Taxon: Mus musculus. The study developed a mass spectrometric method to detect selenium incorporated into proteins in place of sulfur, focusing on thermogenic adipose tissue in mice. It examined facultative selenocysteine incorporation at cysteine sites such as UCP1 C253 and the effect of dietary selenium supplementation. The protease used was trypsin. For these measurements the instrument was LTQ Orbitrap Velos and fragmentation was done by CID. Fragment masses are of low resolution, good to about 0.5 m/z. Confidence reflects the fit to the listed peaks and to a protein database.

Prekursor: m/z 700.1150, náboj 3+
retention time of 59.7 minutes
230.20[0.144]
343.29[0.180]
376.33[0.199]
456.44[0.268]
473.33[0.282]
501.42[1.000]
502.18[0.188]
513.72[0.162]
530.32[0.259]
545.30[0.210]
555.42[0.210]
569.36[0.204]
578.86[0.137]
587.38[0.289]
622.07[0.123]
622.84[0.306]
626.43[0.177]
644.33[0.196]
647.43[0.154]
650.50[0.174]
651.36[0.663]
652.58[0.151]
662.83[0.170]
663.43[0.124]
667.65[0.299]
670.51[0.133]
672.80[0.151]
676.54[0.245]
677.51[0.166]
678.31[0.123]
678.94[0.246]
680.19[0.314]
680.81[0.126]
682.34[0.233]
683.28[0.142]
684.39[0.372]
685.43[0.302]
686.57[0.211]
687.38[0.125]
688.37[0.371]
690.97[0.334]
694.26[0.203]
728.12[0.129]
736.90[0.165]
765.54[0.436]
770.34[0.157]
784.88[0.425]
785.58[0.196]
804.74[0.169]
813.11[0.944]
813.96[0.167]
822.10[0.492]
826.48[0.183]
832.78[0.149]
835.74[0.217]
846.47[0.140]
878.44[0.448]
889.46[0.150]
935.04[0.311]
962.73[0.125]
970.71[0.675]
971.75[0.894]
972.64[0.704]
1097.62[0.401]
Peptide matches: {"(+229.16)-LLIGLSVGDK(+229.16)NPGK(+229.16)": "99%"}
Modified residues: a TMT 6/10/11-plex tag on the N-terminus, a TMT 6/10/11-plex tag on K10 and a TMT 6/10/11-plex tag on K14
Molecular formula: C87[13C]12H171N20[15N]3O25
Matched intensity: 34%
Backbone bonds with an ion: 11 of 13
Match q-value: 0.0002
Species: Mus musculus
Neutral mass: 2097.323 Da
Order not fixed by the main ion series: G8-D9, P12-G13
Peak labels: 376.33 y1; 530.32 y3; 644.33 y4; 501.42 y5^2+; 587.38 y7^2+; 680.19 y9^2+; 736.90 y10^2+; 765.54 y11^2+; 822.10 y12^2+; 878.44 y13^2+; 343.29 b1; 456.44 b2; 569.36 b3; 626.43 b4; 826.48 b6; 1097.62 b9; 784.88 b11^2+; 728.12 b10^2+ or y10-H2O^2+; 694.26 prec-H2O^3+